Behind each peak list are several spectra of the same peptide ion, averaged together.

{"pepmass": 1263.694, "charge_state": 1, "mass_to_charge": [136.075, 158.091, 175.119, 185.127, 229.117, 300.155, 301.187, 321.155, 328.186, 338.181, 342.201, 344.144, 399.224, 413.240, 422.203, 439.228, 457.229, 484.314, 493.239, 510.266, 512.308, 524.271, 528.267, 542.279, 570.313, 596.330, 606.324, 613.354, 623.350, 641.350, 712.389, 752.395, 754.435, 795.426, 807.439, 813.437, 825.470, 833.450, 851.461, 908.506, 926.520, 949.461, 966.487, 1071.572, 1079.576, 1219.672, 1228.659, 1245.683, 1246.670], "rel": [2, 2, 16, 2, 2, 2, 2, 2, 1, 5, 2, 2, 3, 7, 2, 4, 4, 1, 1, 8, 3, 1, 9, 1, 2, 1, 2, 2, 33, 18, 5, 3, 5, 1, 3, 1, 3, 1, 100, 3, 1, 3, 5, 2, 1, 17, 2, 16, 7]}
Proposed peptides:
#1 LALDVEIATYR, probability 99%
Modified residues: none; Formula: C57H94N14O18; Share of listed intensity explained: 83%; Cleavages seen: 9 of 10; Residues the ladder does not order: L1-A2
What each peak is: 175.119 = y1; 338.181 = y2; 439.228 = y3; 510.266 = y4; 623.350 = y5; 752.395 = y6; 851.461 = y7; 966.487 = y8; 1079.576 = y9; 185.127 = b2; 413.240 = b4; 512.308 = b5; 641.350 = b6; 754.435 = b7; 825.470 = b8; 926.520 = b9; 606.324 = y5-NH3; 833.450 = y7-H2O; 949.461 = y8-NH3; 908.506 = b9-H2O; 1071.572 = b10-H2O; 484.314 = a5; 613.354 = a6; 1245.683 = precursor-H2O; 1246.670 = precursor-NH3; 229.117 = int(LD); 300.155 = int(ALD); 328.186 = int(LDV); 342.201 = int(VEI); 344.144 = int(DVE); 399.224 = int(ALDV); 457.229 = int(LDVE); 136.075 = Imm-Y

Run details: Sample: Homo sapiens. The peptide ions were fragmented by HCD.